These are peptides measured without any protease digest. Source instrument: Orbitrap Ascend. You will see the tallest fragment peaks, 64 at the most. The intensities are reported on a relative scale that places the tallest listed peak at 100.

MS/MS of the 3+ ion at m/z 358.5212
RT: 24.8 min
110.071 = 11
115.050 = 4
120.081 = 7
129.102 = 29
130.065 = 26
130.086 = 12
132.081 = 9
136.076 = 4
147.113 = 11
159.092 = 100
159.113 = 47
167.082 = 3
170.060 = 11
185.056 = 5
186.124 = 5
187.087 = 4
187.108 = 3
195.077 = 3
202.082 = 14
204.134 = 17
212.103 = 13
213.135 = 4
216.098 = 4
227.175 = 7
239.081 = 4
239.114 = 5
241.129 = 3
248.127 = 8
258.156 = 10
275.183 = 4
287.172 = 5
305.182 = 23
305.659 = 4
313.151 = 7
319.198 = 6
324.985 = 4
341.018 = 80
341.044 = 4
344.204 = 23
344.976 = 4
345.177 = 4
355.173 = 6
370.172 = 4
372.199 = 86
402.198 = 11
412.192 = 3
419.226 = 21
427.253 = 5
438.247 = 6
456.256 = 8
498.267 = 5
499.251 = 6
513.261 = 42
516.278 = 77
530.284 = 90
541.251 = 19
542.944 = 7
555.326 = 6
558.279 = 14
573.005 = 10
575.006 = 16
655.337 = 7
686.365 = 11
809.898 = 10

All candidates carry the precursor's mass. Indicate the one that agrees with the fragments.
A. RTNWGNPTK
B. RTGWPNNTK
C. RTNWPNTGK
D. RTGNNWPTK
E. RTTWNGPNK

C
Looking at matched b and y ions, we get 5 for A, 2 for B, 9 for C, 2 for D and 2 for E.

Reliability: 99%
Peaks accounted for: 147.113 [y1], 204.134 [y2], 305.182 [y3], 419.226 [y4], 516.278 [y5], 258.156 [b2], 372.199 [b3], 558.279 [b4], 655.337 [b5], 129.102 [y1-H2O], 130.086 [y1-NH3], 186.124 [y2-H2O], 187.108 [y2-NH3], 287.172 [y3-H2O], 402.198 [y4-NH3], 498.267 [y5-H2O], 499.251 [y5-NH3], 241.129 [b2-NH3], 355.173 [b3-NH3], 541.251 [b4-NH3], 344.204 [a3], 530.284 [a4], 212.103 [PN internal], 216.098 [TN internal], 313.151 [PNT internal], 370.172 [PNTG internal], 159.092 [imm(W)]